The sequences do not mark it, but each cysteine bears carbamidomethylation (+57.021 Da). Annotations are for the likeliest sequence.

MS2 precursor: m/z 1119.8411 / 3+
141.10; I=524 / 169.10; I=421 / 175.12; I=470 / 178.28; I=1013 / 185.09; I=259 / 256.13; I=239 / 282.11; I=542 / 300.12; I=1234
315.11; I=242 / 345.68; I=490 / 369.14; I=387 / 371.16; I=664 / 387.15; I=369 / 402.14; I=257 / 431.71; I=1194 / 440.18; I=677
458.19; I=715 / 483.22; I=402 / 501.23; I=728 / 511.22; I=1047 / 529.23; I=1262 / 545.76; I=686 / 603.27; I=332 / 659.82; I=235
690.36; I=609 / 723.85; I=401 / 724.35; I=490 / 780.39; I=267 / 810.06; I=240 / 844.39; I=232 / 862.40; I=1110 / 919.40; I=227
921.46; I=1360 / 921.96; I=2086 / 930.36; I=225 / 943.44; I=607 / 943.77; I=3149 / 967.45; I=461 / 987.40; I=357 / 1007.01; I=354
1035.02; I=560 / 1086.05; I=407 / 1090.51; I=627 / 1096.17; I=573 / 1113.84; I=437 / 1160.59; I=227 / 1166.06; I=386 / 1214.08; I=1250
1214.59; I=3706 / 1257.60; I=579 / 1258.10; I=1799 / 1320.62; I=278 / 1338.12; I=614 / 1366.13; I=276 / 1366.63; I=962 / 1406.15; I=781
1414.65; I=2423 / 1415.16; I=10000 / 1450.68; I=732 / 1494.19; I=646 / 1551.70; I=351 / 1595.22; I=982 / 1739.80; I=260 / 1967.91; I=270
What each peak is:
m/z 175.12: y1
m/z 690.36: y5
m/z 345.68: y5^2
m/z 862.40: y7
m/z 431.71: y7^2
m/z 1090.51: y9
m/z 545.76: y9^2
m/z 603.27: y10^2
m/z 659.82: y11^2
m/z 723.85: y12^2
m/z 780.39: y13^2
m/z 921.96: y16^2
m/z 1007.01: y18^2
m/z 1086.05: y20^2
m/z 1166.06: y21^2
m/z 1214.59: y22^2
m/z 1258.10: y23^2
m/z 1338.12: y24^2
m/z 1366.63: y25^2
m/z 1415.16: y26^2
m/z 1450.68: y27^2
m/z 1494.19: y28^2
m/z 1551.70: y29^2
m/z 1595.22: y30^2
m/z 1096.17: y31^3
m/z 169.10: b2
m/z 256.13: b3
m/z 371.16: b4
m/z 458.19: b5
m/z 529.23: b6
m/z 930.36: b10
m/z 844.39: y7-H2O
m/z 1406.15: y26-H2O^2
m/z 440.18: b5-H2O
m/z 511.22: b6-H2O
m/z 141.10: a2
m/z 501.23: a6
m/z 1113.84: parent-H2O^3
m/z 185.09: int PS
m/z 282.11: int PSD-H2O
m/z 300.12: int PSD
m/z 315.11: int PGC
m/z 387.15: int PSDS
m/z 402.14: int PGCS
m/z 724.35: y12^2 isotope
ID: APSDSAPGCSPCTGGLPAN[Deamidated]IQLDIDGDRETER
Assignment confidence: 65%
Close rivals: something unlisted 35%

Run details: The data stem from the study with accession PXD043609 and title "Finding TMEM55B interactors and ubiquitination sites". Organism(s): Homo sapiens. Conditions of this sample: strain: U2OS; material: cells; genotype: overexpression of TMEM55B-GFP; extract: GFP immunoprecipitation, gel bands. The peptides come from proteins digested with trypsin. Which instrument and fragmentation? Orbitrap Fusion Lumos and HCD.